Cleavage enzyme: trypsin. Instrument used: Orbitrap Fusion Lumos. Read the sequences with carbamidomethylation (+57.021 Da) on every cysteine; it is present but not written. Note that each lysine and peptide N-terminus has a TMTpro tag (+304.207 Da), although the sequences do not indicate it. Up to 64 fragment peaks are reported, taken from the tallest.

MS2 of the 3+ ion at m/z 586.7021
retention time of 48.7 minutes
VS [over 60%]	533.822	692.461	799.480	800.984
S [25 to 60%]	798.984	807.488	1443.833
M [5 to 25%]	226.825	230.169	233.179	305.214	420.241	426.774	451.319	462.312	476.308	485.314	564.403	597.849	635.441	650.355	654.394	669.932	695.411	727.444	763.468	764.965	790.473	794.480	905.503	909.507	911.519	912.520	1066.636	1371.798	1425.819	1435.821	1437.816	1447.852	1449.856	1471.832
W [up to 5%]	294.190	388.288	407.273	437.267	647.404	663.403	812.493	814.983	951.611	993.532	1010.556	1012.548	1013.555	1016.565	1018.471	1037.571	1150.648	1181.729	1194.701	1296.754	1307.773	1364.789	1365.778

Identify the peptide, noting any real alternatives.
DKVN(deam)GALK
Match confidence: very strong, 99%

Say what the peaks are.
y4 = 692.461, b4^2 = 533.822, y5 = 807.488, y1 = 451.319, b1 = 420.241, tag ion = 305.214, b7^2 = 654.394, y7^2 = 669.932, b2^2 = 426.774, b3^2 = 476.308, b4 = 1066.636, y2 = 564.403, b6^2 = 597.849, y3 = 635.441, b3 = 951.611, b6 = 1194.701, int KVN(deam) = 647.404, b7 = 1307.773

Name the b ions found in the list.
b1, b2, b3, b4, b6 and b7.

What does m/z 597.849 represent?
The peak at m/z 597.849 is assigned to b6^2, which represents the first 6 residues (DKVNGA), charge 2+.